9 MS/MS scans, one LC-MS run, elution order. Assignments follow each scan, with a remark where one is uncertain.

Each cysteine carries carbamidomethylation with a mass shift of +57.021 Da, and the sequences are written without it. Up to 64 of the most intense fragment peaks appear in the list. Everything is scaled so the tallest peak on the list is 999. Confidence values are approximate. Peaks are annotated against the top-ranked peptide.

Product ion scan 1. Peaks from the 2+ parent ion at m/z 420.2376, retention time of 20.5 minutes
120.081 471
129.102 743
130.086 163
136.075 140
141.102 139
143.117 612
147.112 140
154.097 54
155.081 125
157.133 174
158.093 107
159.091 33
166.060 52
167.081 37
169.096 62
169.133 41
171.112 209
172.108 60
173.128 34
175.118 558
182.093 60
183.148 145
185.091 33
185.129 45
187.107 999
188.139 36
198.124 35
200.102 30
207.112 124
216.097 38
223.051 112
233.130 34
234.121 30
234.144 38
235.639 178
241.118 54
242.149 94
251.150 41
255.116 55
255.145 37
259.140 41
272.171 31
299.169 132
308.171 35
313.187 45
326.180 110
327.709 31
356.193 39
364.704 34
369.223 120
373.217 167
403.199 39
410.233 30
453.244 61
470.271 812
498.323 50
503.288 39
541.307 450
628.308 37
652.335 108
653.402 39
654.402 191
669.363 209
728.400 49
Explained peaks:
175.118 → y1
373.217 → y3
470.271 → y4
235.639 → y4++
541.307 → y5
669.363 → y6
171.112 → b2
299.169 → b3
158.093 → y1-NH3
259.140 → y2-NH3
356.193 → y3-NH3
453.244 → y4-NH3
652.335 → y6-NH3
326.180 → y6-H2O++
143.117 → a2
141.102 → AP-CO internal
169.096 → AP internal
172.108 → QA-CO internal
200.102 → QA internal
Interpretation: AVQAPPTR
Confidence in the match: 25%
Runners-up: AVQPAPTR (confidence 20%)

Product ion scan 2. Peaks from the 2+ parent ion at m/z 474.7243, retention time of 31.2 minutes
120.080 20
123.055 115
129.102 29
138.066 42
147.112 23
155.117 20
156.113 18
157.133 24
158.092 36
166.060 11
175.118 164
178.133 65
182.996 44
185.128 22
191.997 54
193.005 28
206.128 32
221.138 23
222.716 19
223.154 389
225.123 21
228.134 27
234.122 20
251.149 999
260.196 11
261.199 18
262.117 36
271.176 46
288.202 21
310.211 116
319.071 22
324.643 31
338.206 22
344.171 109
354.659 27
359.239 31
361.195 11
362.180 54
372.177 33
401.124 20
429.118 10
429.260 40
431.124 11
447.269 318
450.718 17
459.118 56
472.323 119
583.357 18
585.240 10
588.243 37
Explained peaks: none made
Interpretation: no peptide assigned

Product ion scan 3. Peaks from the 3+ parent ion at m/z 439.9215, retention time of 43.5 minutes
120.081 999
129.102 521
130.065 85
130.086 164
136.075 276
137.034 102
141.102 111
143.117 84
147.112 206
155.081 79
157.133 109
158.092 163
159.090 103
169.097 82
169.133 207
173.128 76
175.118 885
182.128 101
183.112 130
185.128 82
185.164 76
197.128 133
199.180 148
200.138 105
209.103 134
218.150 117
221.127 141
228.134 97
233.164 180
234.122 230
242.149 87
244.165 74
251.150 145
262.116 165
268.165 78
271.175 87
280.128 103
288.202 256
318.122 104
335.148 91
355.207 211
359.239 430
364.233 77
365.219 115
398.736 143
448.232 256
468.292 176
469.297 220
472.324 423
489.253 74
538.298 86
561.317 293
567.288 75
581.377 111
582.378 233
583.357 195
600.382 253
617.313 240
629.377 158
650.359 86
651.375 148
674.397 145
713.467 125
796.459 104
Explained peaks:
175.118 → y1
335.148 → y2
448.232 → y3
561.317 → y4
674.397 → y5
158.092 → y1-NH3
318.122 → y2-NH3
Interpretation: VKTDTVIILCR
Confidence in the match: 85%
Mods: only the fixed ones | Taxon: Mus musculus

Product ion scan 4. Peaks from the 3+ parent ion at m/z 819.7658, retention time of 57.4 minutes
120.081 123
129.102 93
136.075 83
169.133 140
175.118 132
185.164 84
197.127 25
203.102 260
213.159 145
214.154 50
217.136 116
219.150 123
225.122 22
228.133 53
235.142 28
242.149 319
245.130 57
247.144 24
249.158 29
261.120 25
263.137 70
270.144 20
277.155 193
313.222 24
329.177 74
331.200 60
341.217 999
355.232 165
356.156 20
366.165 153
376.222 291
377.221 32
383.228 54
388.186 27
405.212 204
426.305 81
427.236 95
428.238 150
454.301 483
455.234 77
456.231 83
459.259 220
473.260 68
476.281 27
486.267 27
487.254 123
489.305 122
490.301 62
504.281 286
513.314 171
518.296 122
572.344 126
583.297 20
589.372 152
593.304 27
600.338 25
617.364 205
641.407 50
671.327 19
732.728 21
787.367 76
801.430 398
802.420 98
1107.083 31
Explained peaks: none made
Interpretation: unassigned

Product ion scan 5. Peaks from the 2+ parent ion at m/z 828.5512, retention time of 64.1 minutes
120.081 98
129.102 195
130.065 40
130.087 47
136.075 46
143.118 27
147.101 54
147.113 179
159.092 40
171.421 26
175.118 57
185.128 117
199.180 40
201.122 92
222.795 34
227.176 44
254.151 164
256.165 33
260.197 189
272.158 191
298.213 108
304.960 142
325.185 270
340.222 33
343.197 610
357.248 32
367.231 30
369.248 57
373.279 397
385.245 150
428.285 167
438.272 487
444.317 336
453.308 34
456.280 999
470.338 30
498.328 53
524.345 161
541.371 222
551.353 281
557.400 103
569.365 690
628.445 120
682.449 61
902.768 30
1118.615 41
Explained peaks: none made
Interpretation: unassigned

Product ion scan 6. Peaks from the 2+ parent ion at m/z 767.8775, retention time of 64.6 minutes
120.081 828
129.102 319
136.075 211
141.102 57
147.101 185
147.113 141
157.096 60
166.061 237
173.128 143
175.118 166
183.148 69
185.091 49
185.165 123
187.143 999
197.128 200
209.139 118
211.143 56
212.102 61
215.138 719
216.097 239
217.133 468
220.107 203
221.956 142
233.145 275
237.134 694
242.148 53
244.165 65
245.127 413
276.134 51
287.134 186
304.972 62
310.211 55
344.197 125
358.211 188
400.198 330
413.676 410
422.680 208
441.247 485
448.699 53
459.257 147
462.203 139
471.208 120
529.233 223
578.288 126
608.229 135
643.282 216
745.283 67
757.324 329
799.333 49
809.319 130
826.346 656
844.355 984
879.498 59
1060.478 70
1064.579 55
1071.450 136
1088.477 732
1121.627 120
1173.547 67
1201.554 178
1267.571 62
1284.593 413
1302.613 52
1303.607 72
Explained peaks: none made
Interpretation: unidentified

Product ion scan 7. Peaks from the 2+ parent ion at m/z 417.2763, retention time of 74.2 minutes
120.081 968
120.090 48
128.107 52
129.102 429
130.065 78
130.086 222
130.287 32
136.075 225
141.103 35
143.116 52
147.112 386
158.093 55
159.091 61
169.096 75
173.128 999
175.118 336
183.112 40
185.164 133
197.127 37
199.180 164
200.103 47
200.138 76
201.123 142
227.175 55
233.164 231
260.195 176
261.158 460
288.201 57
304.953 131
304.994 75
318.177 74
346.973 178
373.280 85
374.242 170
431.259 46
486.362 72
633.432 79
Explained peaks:
147.112 → y1
260.195 → y2
373.280 → y3
486.362 → y4
633.432 → y5
201.123 → b2
129.102 → y1-H2O
130.086 → y1-NH3
183.112 → b2-H2O
173.128 → a2
199.180 → LI-CO internal
227.175 → LI internal
233.164 → LF-CO internal
261.158 → LF internal
374.242 → LFL internal
120.081 → imm(F)
Interpretation: SLFLIIK
Confidence in the match: 85%
Mods: none | Taxon: Mus musculus

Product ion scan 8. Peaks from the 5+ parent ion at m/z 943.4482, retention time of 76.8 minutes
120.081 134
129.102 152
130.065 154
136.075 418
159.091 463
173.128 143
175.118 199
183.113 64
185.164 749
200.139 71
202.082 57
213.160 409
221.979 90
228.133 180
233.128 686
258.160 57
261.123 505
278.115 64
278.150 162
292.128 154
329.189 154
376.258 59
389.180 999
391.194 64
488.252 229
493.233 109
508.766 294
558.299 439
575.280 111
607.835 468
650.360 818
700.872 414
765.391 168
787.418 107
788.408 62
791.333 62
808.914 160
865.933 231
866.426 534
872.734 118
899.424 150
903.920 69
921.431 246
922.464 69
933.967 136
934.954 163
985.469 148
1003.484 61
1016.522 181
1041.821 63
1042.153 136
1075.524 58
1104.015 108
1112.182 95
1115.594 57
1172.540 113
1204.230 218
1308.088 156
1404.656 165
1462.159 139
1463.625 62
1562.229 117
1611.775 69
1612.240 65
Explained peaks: none made
Interpretation: not identified

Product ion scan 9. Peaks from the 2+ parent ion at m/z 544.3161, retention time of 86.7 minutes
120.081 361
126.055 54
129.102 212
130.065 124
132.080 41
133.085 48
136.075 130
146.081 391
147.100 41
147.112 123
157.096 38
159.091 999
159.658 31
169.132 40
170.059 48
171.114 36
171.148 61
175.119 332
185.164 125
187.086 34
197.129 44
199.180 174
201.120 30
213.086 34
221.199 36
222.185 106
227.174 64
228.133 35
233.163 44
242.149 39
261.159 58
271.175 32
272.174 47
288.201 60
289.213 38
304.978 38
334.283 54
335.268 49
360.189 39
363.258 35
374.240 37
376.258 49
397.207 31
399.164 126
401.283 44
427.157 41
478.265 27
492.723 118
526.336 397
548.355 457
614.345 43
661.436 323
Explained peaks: none made
Interpretation: unknown

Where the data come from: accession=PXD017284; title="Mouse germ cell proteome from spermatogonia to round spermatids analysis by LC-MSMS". The origin of the sample is Mus musculus. The sample was digested using trypsin. Data were collected with HCD fragmentation on Q Exactive HF.